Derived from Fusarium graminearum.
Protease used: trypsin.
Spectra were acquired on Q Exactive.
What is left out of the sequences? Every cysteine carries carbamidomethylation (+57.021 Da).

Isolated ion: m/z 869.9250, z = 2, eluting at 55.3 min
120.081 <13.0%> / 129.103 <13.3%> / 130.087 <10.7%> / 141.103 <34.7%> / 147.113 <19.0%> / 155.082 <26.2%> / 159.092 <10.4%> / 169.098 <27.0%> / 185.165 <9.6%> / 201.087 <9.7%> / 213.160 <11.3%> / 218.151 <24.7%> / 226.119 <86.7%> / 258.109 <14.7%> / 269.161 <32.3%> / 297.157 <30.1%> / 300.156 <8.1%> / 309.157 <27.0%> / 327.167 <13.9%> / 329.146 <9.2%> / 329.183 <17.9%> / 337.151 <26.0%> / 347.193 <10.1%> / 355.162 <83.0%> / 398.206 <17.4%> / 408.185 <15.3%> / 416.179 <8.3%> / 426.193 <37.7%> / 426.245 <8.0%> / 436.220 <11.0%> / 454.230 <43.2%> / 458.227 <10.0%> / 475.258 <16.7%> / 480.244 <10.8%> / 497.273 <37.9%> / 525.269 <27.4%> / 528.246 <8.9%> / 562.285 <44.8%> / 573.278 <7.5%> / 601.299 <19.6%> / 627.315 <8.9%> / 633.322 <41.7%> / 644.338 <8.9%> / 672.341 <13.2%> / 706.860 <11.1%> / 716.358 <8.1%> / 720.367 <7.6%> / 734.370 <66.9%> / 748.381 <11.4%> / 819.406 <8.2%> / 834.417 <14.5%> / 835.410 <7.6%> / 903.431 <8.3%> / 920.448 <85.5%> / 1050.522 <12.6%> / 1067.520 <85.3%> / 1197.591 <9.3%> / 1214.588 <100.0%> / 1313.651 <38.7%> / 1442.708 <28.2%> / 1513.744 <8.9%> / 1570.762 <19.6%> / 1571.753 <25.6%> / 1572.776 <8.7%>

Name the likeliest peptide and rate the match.
APGAEVFFWTASQEAK (very high, 99%)

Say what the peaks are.
y10+ 1214.59 | b3+ 226.12 | y8+ 920.45 | y9+ 1067.52 | internal-PGAE 355.16 | y7+ 734.37 | y5+ 562.29 | internal-PGAEV 454.23 | y6+ 633.32 | y11+ 1313.65 | a6+ 497.27 | a2+ 141.10 | a4+ 269.16 | b4+ 297.16 | y12+ 1442.71 | b6+ 525.27 | b2+ 169.10 | internal-PG 155.08 | y14+ isotope 1571.75 | y2+ 218.15 | internal-PGAEVF 601.30 | y14+ 1570.76 | y1+ 147.11 | y3-H2O+ 329.18 | y4+ 475.26 | b5-H2O+ 408.19 | internal-QE 258.11 | y15++ 834.42 | y1-H2O+ 129.10 | b7+ 672.34 | imm F 120.08 | y1-NH3+ 130.09 | imm W 159.09 | y3+ 347.19 | y4-NH3+ 458.23 | internal-AE 201.09 | internal-QEA 329.15 | y13+ 1513.74 | a7+ 644.34 | y8-NH3+ 903.43 | internal-ASQE 416.18 | b8+ 819.41 | y7-H2O+ 716.36 | internal-AEV 300.16

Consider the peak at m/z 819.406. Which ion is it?
The m/z 819.406 peak is b8+, meaning the first 8 residues (APGAEVFF), charge 1+.